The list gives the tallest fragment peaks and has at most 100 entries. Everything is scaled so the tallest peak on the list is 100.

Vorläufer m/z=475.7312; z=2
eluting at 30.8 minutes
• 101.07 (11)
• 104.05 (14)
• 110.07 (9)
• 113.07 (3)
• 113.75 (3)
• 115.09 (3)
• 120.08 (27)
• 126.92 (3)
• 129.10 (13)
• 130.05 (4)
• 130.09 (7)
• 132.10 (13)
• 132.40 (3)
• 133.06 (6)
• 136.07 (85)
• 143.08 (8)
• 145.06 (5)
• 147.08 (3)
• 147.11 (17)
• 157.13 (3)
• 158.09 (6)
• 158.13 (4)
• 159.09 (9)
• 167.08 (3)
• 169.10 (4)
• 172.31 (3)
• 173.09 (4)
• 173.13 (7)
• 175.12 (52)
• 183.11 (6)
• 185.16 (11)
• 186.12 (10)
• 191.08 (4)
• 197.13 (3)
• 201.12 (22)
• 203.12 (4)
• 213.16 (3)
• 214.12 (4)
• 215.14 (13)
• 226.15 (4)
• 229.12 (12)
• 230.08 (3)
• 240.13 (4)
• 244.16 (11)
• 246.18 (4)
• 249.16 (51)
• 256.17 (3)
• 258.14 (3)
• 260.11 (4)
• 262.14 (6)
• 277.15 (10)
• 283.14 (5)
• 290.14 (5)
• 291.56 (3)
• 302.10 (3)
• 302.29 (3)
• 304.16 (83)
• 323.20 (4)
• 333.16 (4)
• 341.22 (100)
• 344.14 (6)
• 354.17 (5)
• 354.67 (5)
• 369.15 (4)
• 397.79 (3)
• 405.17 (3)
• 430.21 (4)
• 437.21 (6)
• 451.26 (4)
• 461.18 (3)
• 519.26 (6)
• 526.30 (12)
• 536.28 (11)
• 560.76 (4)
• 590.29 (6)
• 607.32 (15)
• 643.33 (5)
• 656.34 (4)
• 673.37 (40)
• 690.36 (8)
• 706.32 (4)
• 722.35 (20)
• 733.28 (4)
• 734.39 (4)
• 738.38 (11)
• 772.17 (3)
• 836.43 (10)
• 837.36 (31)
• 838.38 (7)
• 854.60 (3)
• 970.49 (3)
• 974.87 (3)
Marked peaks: y1+ +R = 175.12 | y2+ +D = 290.14 | y3+ +F = 437.21 | y4+ +V = 536.28 | y5+ +A = 607.32 | y5++ = 304.16 | y6+ +D = 722.35 | b2+ +ID = 229.12 | b3+ +D = 344.14 | y1-NH3+ = 158.09 | y4-NH3+ = 519.26 | y5-NH3+ = 590.29 | a2+ = 201.12 | internal-DDA = 302.10 | imm. F = 120.08
ID: IDDAVFDR
Estimated confidence: 99%
Runners-up: none found
Chemical formula: C41H63N11O15
Calculated monoisotopic mass: 949.4505 Da
Error: -2.8 ppm
Bonds covered: 6 of 7
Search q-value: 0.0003
Organism: Mycobacterium tuberculosis
Measured neutral mass: 949.448 Da
Stretches of unproven order: I1-D2

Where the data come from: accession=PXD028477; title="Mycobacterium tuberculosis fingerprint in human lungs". Species in the dataset: Homo sapiens and Mycobacterium tuberculosis H37Rv. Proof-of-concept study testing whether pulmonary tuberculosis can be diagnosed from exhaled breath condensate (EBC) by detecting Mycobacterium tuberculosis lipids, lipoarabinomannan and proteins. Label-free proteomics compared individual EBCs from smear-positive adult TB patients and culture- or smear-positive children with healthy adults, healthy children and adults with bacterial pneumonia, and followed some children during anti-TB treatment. Experimental condition: material: exhaled breath condensate; extract: total protein, trypsin digest. Proteins were proteolysed with trypsin. Note that the instrument was Q Exactive HF-X.